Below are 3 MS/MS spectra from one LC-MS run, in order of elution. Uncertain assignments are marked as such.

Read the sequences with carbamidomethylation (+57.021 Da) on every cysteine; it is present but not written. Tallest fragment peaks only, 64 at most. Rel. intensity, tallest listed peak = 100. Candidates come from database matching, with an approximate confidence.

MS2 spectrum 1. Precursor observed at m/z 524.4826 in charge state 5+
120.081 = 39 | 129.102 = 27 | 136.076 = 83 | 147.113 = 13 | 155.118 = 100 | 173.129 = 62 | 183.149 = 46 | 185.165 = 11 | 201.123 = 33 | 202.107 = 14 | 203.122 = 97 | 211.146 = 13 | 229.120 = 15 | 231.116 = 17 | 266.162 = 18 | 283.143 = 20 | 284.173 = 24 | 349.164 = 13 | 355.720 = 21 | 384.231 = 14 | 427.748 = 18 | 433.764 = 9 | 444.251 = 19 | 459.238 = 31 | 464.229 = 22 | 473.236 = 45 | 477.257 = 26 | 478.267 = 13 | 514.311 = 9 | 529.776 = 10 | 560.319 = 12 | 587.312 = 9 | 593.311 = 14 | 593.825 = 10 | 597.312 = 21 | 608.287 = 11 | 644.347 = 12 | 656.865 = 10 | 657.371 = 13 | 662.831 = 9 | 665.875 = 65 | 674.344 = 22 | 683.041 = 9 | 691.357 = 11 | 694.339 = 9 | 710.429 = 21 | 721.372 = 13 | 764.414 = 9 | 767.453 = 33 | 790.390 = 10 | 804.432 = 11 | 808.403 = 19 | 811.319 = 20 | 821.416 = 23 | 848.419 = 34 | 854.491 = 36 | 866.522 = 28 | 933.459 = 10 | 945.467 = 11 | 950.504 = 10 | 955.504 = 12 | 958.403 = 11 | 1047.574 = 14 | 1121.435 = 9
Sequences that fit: {"VMPIMHEISHLPGGHKPLNFVHK": 0.90}
Ions assigned: 147.113 y1; 284.173 y2; 644.347 y5; 854.491 y7; 427.748 y7++; 560.319 y9++; 665.875 y12++; 444.251 y12+++; 683.041 y18+++; 764.414 y20+++; 231.116 b2; 129.102 y1-H2O; 266.162 y2-H2O; 933.459 b8-H2O; 203.122 a2; 349.164 int(PGGH); 477.257 int(PGGHK); 608.287 int(PIMHE); 721.372 int(PIMHEI); 120.081 F immonium

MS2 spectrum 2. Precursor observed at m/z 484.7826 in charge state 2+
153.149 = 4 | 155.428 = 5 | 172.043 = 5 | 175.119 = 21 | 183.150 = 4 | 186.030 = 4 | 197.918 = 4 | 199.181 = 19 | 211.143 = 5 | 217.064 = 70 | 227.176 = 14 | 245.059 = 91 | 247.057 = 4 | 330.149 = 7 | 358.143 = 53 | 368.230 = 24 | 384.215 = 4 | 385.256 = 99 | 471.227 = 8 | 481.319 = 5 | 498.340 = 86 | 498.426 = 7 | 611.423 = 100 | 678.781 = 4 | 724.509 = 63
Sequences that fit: unknown

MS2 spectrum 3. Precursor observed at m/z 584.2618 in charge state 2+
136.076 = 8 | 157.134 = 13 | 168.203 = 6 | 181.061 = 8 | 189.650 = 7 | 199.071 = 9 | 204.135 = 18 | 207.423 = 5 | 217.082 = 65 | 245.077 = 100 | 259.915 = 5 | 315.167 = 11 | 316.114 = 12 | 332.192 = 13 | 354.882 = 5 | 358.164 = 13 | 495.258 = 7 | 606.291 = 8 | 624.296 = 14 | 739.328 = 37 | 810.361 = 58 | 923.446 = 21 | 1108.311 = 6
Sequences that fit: none found

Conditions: The study covers Escherichia coli and Saccharomyces cerevisiae. Recorded for this sample: material: recombinant Trx-Pol32 RBM (aa 248-264) fusion protein expressed in E. coli; treatment: in vitro kinase reaction with TAP-tagged Cka2. For digestion, trypsin was used. Spectra were acquired by HCD fragmentation; the instrument was Orbitrap Exploris 480.